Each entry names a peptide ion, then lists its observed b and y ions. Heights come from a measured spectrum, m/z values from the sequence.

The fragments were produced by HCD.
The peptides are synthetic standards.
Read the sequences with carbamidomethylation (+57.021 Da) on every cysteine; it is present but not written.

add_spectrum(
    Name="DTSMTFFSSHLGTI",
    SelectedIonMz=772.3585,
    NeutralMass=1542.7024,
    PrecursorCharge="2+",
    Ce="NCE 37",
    moz=np.array([132.10,217.08,233.15,304.11,536.20,540.31,627.35,683.27,714.38,861.45,1008.51,1109.56]),
    RelativeIntensity=np.array([268,839,271,651,99,1000,387,72,543,804,609,314]),
    annotation=["y1","b2","y2","b3","b5","y5","y6","b6","y7","y8","y9","y10"]
)

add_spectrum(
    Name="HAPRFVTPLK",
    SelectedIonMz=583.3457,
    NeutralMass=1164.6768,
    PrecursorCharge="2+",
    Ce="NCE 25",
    moz=np.array([147.11,209.10,357.25,405.22,453.75,479.30,510.29,514.82,609.33,708.39,809.44,957.59,1019.58,1028.63]),
    RelativeIntensity=np.array([671,945,454,67,66,71,579,108,97,87,474,1000,477,143]),
    annotation=["y1","b2","y3","b7 2+","b8 2+","y8 2+","b9 2+","y9 2+","b5","b6","b7","y8","b9","y9"]
)

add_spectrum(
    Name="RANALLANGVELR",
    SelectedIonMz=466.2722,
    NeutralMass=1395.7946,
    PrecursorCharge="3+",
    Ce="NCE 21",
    moz=np.array([175.12,263.66,288.20,320.20,344.19,355.72,413.23,417.25,441.25,516.31,526.31,573.34,639.39,687.38,710.43,758.42,871.50,881.50]),
    RelativeIntensity=np.array([99,167,125,352,157,163,576,503,197,216,1000,658,880,739,399,422,125,116]),
    annotation=["y1","b5 2+","y2","b6 2+","y6 2+","b7 2+","b4","y3","b9 2+","y4","b5","y5","b6","y6","b7","y7","y8","b9"]
)

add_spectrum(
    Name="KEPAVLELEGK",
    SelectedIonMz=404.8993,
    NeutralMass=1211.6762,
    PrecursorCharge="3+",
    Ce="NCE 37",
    moz=np.array([147.11,204.13,223.63,258.14,333.18,355.20,426.23,446.26,505.28,525.30,575.30,638.39,688.39,767.43]),
    RelativeIntensity=np.array([285,1000,7,591,348,66,552,396,6,421,300,28,105,7]),
    annotation=["y1","y2","y4 2+","b2","y3","b3","b4","y4","b9 2+","b5","y5","b6","y6","b7"]
)

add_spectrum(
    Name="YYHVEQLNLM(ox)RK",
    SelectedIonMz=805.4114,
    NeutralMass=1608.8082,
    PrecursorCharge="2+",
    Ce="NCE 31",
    moz=np.array([303.21,464.19,563.26,642.35,677.38,692.30,723.88,732.36,790.46,918.52,933.45,1047.56,1146.63,1283.69]),
    RelativeIntensity=np.array([31,1000,192,853,134,126,97,41,113,188,47,444,335,34]),
    annotation=["y2","b3","b4","y10 2+","y5","b5","y11 2+","b11 2+","y6","y7","b7","y8","y9","y10"]
)

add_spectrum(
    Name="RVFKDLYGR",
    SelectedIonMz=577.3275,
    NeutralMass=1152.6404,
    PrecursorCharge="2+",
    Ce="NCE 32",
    moz=np.array([175.12,256.18,395.20,449.74,499.28,508.29,531.34,623.31,646.37,751.41,759.45,898.48,922.51,979.54,997.55]),
    RelativeIntensity=np.array([269,40,43,46,55,1000,74,105,843,94,45,181,53,147,314]),
    annotation=["y1","b2","y3","y7 2+","y8 2+","y4","b4","y5","b5","y6","b6","y7","b7","b8","y8"]
)

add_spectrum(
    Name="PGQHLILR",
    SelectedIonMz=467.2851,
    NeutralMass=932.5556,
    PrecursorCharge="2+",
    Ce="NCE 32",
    moz=np.array([155.08,175.12,283.14,288.20,326.22,390.25,401.29,418.76,420.20,514.37,533.28,646.37,651.43,779.49,836.51]),
    RelativeIntensity=np.array([197,636,369,213,454,30,438,604,169,765,304,109,1000,276,753]),
    annotation=["b2","y1","b3","y2","y5 2+","y6 2+","y3","y7 2+","b4","y4","b5","b6","y5","y6","y7"]
)

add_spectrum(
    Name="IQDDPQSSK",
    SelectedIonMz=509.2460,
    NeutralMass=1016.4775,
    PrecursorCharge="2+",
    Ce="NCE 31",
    moz=np.array([147.11,225.12,242.15,546.29,776.34,904.40]),
    RelativeIntensity=np.array([316,230,185,882,1000,251]),
    annotation=["y1","y4 2+","b2","y5","y7","y8"]
)

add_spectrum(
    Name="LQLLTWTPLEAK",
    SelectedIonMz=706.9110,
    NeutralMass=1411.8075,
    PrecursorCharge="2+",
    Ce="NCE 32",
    moz=np.array([147.11,218.15,242.15,347.19,355.23,422.73,460.28,468.32,473.26,557.33,569.37,650.37,658.38,844.46,945.50,1058.59,1171.67,1299.73]),
    RelativeIntensity=np.array([25,71,1000,56,403,2,14,23,4,544,13,2,196,161,303,200,232,3]),
    annotation=["y1","y2","b2","y3","b3","y7 2+","y4","b4","y8 2+","y5","b5","y11 2+","y6","y7","y8","y9","y10","y11"]
)

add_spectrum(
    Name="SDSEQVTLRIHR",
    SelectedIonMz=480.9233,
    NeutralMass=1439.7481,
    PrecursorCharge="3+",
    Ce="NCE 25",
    moz=np.array([156.59,175.12,203.07,290.10,291.19,312.18,347.73,398.25,419.14,425.26,447.79,508.75,511.81,547.20,576.34,619.85,633.83,646.27,677.37,1129.58]),
    RelativeIntensity=np.array([1,30,228,27,6,3,10,84,8,3,122,1,312,5,180,1000,1,3,141,1]),
    annotation=["y2 2+","y1","b2","b3","y4 2+","y2","y5 2+","y6 2+","b4","y3","y7 2+","b9 2+","y8 2+","b5","y9 2+","y10 2+","b11 2+","b6","y11 2+","b10"]
)

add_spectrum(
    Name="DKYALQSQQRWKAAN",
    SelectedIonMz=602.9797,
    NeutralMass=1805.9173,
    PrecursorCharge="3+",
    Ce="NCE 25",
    moz=np.array([133.06,204.10,204.10,244.13,403.23,407.19,478.23,544.78,591.31,608.81,609.81,665.35,700.87,719.37,745.41,766.90,782.40,802.42,837.94,1088.56]),
    RelativeIntensity=np.array([42,21,21,207,9,126,52,51,123,157,22,200,541,10,10,54,1000,39,35,13]),
    annotation=["y1","y2","b3 2+","b2","y4","b3","b4","y9 2+","b5","y10 2+","b10 2+","y11 2+","y12 2+","b6","y6","b12 2+","y13 2+","b13 2+","b14 2+","y9"]
)

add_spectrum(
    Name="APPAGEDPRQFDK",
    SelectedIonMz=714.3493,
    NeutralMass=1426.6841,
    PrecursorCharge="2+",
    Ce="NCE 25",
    moz=np.array([147.11,169.10,262.14,266.15,337.19,394.21,409.21,523.25,630.30,638.28,641.30,678.83,790.42,905.45,1034.49,1091.51,1162.55,1259.60,1281.59]),
    RelativeIntensity=np.array([54,370,14,58,90,35,16,40,466,419,73,1000,928,54,33,117,83,892,55]),
    annotation=["y1","b2","y2","b3","b4","b5","y3","b6","y11 2+","b7","b12 2+","y12 2+","y6","y7","y8","y9","y10","y11","b12"]
)

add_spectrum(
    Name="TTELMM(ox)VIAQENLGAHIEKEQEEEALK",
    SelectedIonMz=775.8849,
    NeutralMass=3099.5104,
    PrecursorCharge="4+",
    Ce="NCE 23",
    moz=np.array([147.11,203.10,332.15,445.23,576.27,613.31,616.80,699.01,722.69,741.88,760.39,777.39,793.41,805.90,822.37,842.42,862.45,886.10,919.47,923.80,935.46,966.81,975.46,983.99,1048.02,1083.54,1140.08,1189.61]),
    RelativeIntensity=np.array([72,180,206,189,87,50,39,157,278,72,479,1000,137,191,98,269,91,247,151,127,106,83,54,128,134,360,148,57]),
    annotation=["y1","b2","b3","b4","b5","y16 3+","y10 2+","y18 3+","y19 3+","y12 2+","y20 3+","y13 2+","y21 3+","y14 2+","b7","y22 3+","y15 2+","y23 3+","y16 2+","y24 3+","b8","y25 3+","y8","y17 2+","y18 2+","y19 2+","y20 2+","y21 2+"]
)

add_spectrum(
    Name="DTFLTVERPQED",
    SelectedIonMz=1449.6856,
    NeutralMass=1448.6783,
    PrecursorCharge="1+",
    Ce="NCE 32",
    moz=np.array([217.08,364.15,477.23,488.20,578.28,644.30,962.49,973.46,1086.54,1316.65,1334.66]),
    RelativeIntensity=np.array([45,148,125,562,171,479,627,65,67,449,1000]),
    annotation=["b2","b3","b4","y4","b5","y5","b8","y8","y9","b11","y11"]
)